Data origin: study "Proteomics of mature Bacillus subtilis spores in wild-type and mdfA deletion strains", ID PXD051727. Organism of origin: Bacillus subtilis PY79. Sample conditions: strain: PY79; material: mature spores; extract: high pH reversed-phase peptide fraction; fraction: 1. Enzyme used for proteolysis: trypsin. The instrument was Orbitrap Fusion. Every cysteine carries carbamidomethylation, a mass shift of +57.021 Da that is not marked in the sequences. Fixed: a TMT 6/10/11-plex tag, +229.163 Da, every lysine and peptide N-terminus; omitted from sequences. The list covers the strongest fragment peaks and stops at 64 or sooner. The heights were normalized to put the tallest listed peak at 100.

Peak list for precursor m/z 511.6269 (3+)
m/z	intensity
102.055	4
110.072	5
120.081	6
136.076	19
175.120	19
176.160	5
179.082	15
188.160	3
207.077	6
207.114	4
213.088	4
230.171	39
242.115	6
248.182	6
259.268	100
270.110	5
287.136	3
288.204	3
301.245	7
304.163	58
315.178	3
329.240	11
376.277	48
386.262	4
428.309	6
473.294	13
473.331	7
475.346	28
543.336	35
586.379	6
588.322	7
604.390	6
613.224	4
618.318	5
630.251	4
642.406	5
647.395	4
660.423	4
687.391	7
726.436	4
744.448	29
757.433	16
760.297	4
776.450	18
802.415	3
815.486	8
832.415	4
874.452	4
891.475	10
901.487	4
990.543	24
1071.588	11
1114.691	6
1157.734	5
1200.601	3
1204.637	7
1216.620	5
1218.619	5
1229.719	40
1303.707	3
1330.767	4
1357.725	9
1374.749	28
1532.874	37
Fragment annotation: 102.055: immonium E, 175.120: y1, 230.171: whole tag, 287.136: y2-NH3, 301.245: a1, 304.163: y2, 329.240: b1, 428.309: b2, 543.336: b3, 588.322: int N(deam)KD, 642.406: b4, 687.391: int DVN(deam)K, 757.433: b5, 776.450: y4, 874.452: y5-NH3, 891.475: y5, 990.543: y6, 1114.691: b6, 1204.637: y8, 1229.719: b7, 1532.874: p
Top candidate: VVDVN(deam)KDER
Est. probability: 99%
Modified residues: deamidation on N5; Formula: C60[13C]8H115N15[15N]2O22; Monoisotopic mass: 1531.8612 Da; Mass error: -1.5 ppm; Matched intensity: 45%; Backbone bonds with an ion: 8 of 8; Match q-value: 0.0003; From protein: Ribonuclease R (rnr, O32231); Observed mass: 1531.859 Da; Order not shown by the fragments: none